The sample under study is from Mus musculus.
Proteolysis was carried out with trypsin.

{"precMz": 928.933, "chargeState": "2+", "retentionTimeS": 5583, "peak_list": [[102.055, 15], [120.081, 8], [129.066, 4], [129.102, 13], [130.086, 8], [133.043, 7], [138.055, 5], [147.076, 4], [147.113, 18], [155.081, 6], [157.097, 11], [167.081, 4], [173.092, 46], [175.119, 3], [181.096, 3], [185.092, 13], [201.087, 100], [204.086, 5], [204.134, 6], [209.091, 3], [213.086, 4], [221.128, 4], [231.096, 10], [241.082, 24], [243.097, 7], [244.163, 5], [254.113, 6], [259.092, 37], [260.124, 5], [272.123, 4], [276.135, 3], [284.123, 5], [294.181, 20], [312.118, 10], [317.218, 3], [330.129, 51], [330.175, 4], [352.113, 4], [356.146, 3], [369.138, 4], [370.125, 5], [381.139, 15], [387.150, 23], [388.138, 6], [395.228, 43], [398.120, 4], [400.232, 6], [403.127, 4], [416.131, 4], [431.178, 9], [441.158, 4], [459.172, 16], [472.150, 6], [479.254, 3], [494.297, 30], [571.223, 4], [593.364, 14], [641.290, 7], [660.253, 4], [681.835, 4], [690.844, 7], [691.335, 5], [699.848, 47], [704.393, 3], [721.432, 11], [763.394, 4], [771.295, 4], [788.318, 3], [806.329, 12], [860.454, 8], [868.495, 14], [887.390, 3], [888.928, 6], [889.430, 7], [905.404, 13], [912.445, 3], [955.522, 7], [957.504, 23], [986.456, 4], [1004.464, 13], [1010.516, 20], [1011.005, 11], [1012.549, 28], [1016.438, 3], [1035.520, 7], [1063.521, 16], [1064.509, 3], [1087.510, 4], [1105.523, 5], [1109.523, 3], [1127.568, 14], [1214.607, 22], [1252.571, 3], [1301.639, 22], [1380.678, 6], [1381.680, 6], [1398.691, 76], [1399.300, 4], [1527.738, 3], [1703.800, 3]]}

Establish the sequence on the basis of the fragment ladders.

With a charge of 2+, the precursor at m/z 928.933 amounts to 1855.851 Da as a neutral molecule.

Series: y; read from: C-terminus; start: water plus a proton (19.018):
y1 147.113: +128.095 = K
y2 294.181: +147.068 = F
y3 395.228: +101.047 = T
y4 494.297: +99.069 = V
y5 593.364: +99.067 = V
y7 868.495: +275.131 = perhaps F + Q, or K + M(+15.99) (order unknown)
y8 955.522: +87.027 = S
y9 1012.549: +57.027 = G
y10 1127.568: +115.019 = D
y11 1214.607: +87.039 = S
y12 1301.639: +87.032 = S
y13 1398.691: +97.052 = P
y14 1527.738: +129.047 = E
MH+ exceeds the last y ion by 329.12, corresponding to a gap that this step does not resolve

With a proton (1.007) as the starting point, the b ladder from the N-terminus reads:
b2 201.087: +200.080 = perhaps A + E (order unknown)
b3 330.129: +129.042 = E
b4 459.172: +129.043 = E

That gives {200.080}EEPSSDGS{275.131}VVTFK; these steps do not settle the rest.

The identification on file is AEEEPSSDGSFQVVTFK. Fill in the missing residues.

Gap 200.080 -> AE (200.080)
Gap 275.131 -> FQ (275.127)
Its calculated mass is 1855.848 Da, and the precursor gives 1855.851.

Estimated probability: 0.99
Annotation:
| m/z | ion |
|---|---|
| 147.11 | y1 +K |
| 294.18 | y2 +F |
| 395.23 | y3 +T |
| 494.30 | y4 +V |
| 593.36 | y5 +V |
| 868.50 | y7 +FQ |
| 955.52 | y8 +S |
| 1012.55 | y9 +G |
| 1127.57 | y10 +D |
| 1214.61 | y11 +S |
| 1301.64 | y12 +S |
| 1398.69 | y13 +P |
| 699.85 | y13++ |
| 1527.74 | y14 +E |
| 201.09 | b2 +AE |
| 330.13 | b3 +E |
| 459.17 | b4 +E |
| 129.10 | y1-H2O |
| 130.09 | y1-NH3 |
| 704.39 | y6-NH3 |
| 1380.68 | y13-H2O |
| 690.84 | y13-H2O++ |
| 691.34 | y13-NH3++ |
| 312.12 | b3-H2O |
| 441.16 | b4-H2O |
| 173.09 | a2 |
| 431.18 | a4 |
| 157.10 | int(PS-CO) |
| 167.08 | int(PS-H2O) |
| 185.09 | int(PS) |
| 231.10 | int(EE-CO) |
| 241.08 | int(EE-H2O) |
| 254.11 | int(PSS-H2O) |
| 259.09 | int(EE) |
| 272.12 | int(PSS) |
| 276.14 | int(FQ) |
| 356.15 | int(EEP) |
| 370.13 | int(EEE-H2O) |
| 387.15 | int(PSSD) |
| 388.14 | int(EEE) |
| 102.06 | immonium E |
| 120.08 | immonium F |
| 1381.68 | y13-H2O isotope |